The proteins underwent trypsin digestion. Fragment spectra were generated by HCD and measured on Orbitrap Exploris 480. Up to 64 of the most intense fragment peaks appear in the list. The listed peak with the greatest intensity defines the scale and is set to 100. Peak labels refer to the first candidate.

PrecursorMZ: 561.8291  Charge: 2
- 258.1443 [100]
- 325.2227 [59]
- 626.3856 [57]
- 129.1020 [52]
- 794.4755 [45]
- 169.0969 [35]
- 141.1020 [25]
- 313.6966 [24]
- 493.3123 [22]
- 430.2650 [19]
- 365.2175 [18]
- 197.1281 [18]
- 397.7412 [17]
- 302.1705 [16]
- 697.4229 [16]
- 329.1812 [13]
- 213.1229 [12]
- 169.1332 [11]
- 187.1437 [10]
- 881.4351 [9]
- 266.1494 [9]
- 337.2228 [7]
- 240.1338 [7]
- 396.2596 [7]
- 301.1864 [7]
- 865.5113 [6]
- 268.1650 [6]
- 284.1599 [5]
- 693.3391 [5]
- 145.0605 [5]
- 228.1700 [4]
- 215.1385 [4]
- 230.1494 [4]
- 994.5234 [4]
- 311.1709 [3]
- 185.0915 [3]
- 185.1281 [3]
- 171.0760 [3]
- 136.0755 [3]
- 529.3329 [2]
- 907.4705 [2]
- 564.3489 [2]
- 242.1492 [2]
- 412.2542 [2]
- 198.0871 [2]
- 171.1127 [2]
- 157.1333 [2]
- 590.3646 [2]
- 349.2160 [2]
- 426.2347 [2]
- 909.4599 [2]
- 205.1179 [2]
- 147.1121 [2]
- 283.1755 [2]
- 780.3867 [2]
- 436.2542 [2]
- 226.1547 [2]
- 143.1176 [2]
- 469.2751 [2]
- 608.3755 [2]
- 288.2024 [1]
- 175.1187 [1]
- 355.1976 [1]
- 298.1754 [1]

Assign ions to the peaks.
141.1020: internal AP-CO
143.1176: internal GL-CO
145.0605: b2
157.1333: internal LA-CO
169.0969: internal AP
169.1332: internal PV-CO
171.1127: internal GL
185.0915: internal PS
185.1281: internal LA
197.1281: internal PV
205.1179: y2
226.1547: internal KP
228.1700: internal VK
230.1494: a3
240.1338: b3-H2O
242.1492: internal GLA
258.1443: b3
266.1494: internal PAP
268.1650: internal APV
284.1599: y3-H2O
301.1864: a4
302.1705: y3
311.1709: b4-H2O
313.6966: y6++
325.2227: internal PVK
329.1812: b4
349.2160: y7++
365.2175: internal PAPV
396.2596: internal APVK
397.7412: y8++
412.2542: y4-H2O
426.2347: b5
430.2650: y4
493.3123: internal PAPVK
529.3329: y5
590.3646: internal PAPVKP
608.3755: y6-H2O
626.3856: y6
697.4229: y7
794.4755: y8
865.5113: y9

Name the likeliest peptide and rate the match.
{"SGLAPAPVKPSV": "99%"}

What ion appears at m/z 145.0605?
The peak at m/z 145.0605 comes from b2, that is, the first 2 residues (SG), charge 1+.

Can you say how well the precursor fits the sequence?
-0.7 ppm, based on a calculated m/z of 561.8295.

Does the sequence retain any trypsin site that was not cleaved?
Zero missed sites.